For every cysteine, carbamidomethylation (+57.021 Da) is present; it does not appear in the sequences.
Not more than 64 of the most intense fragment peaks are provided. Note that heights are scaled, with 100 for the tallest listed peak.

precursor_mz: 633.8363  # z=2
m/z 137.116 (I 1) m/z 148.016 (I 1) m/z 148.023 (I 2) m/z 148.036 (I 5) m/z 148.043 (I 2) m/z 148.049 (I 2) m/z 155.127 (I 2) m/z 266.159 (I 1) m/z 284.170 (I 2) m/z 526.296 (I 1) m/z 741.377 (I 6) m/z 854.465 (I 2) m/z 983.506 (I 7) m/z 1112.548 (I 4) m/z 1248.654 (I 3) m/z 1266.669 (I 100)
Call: R(+10.01)LASTSDIEEK(+8.01) (90%)
Molecular formula: C39[13C]12H89N9[15N]6O21
Theoretical neutral mass: 1265.6582 Da
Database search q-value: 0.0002
Organism: Homo sapiens
Measured neutral mass: 1265.658 Da
Annotation:
p: 1266.669
b9: 983.506
b7: 741.377
b10: 1112.548
b8: 854.465
y2: 284.170
y1: 155.127
y4: 526.296
y2-H2O: 266.159
y1-H2O: 137.116

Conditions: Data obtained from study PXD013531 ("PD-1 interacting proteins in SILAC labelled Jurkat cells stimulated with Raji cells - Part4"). Organism of origin: Homo sapiens. Sample conditions: strain: Jurkat T cells with heavy-labelled Raji B cells; material: PD-1-OST affinity-purified complexes from cell lysate; extract: Strep-Tactin affinity purification. Proteolytic enzyme: trypsin. Tandem mass spectra were obtained on Orbitrap Fusion Lumos. Note that fragments of known charge are reported as if singly charged.